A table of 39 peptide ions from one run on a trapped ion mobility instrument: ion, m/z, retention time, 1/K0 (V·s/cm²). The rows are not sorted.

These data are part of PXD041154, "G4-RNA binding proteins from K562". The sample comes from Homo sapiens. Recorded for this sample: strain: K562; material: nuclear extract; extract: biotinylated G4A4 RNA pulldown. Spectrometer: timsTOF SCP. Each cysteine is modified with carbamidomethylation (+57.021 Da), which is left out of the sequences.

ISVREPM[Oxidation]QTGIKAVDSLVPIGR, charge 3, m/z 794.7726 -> 1/K0 1.008, RT 28.2 min
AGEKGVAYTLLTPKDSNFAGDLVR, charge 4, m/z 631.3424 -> 1/K0 0.889, RT 30.1 min
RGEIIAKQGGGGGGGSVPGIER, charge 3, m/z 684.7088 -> 1/K0 0.856, RT 15.0 min
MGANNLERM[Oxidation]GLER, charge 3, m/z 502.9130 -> 1/K0 0.785, RT 15.7 min
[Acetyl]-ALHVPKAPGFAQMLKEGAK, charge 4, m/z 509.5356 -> 1/K0 0.825, RT 29.0 min
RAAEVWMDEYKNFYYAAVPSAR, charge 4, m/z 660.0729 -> 1/K0 0.871, RT 35.0 min
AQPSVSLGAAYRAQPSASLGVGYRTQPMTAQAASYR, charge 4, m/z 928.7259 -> 1/K0 1.065, RT 25.5 min
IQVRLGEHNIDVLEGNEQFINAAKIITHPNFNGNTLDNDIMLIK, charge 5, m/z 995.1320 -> 1/K0 1.103, RT 42.0 min
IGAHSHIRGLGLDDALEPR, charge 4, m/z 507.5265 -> 1/K0 0.771, RT 20.7 min
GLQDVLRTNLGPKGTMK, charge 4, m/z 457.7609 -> 1/K0 0.796, RT 24.9 min
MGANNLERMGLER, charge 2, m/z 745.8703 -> 1/K0 0.990, RT 21.2 min
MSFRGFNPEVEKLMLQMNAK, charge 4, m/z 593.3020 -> 1/K0 0.849, RT 35.7 min
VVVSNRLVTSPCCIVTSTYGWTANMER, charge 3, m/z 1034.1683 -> 1/K0 1.012, RT 35.3 min
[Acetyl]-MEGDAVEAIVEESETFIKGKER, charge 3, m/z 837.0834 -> 1/K0 1.019, RT 42.7 min
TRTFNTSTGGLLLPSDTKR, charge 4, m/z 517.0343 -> 1/K0 0.824, RT 21.0 min
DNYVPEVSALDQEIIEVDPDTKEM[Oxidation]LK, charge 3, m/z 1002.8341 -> 1/K0 1.043, RT 39.5 min
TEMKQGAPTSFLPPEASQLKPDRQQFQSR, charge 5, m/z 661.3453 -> 1/K0 0.892, RT 24.1 min
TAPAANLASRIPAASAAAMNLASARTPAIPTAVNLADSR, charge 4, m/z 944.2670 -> 1/K0 1.075, RT 36.8 min
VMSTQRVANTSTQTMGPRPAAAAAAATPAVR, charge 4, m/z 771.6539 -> 1/K0 0.998, RT 17.7 min
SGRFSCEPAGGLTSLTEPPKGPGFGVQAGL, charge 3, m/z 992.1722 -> 1/K0 1.015, RT 32.5 min
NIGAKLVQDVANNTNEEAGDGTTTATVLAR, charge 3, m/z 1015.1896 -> 1/K0 1.084, RT 29.7 min
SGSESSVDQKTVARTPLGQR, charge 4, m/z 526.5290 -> 1/K0 0.820, RT 13.5 min
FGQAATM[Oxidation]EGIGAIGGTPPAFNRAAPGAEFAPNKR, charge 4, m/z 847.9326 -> 1/K0 1.051, RT 27.1 min
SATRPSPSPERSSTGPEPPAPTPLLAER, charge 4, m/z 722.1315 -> 1/K0 0.860, RT 19.4 min
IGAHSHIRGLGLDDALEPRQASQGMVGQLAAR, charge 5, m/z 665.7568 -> 1/K0 0.904, RT 24.9 min
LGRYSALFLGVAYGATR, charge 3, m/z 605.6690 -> 1/K0 0.805, RT 34.0 min
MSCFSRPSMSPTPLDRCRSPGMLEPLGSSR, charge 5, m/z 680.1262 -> 1/K0 0.904, RT 24.8 min
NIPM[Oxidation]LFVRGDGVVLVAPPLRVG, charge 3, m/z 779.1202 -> 1/K0 0.925, RT 39.8 min
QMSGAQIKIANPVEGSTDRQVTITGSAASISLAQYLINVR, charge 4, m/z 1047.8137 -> 1/K0 1.232, RT 40.5 min
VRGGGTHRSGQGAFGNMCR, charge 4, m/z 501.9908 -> 1/K0 0.796, RT 9.6 min
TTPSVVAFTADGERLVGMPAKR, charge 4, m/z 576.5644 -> 1/K0 0.854, RT 30.4 min
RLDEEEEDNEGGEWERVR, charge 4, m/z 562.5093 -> 1/K0 0.839, RT 18.2 min
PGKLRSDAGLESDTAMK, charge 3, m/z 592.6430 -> 1/K0 0.806, RT 13.6 min
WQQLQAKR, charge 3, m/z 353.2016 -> 1/K0 0.684, RT 12.3 min
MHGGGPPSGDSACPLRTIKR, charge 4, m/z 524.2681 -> 1/K0 0.805, RT 13.5 min
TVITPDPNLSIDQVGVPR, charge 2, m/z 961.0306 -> 1/K0 1.078, RT 30.7 min
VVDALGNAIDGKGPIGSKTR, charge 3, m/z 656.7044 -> 1/K0 0.878, RT 20.4 min
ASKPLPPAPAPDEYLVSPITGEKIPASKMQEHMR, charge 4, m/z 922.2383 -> 1/K0 1.067, RT 25.0 min
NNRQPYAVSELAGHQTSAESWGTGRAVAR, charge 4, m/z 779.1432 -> 1/K0 1.000, RT 20.8 min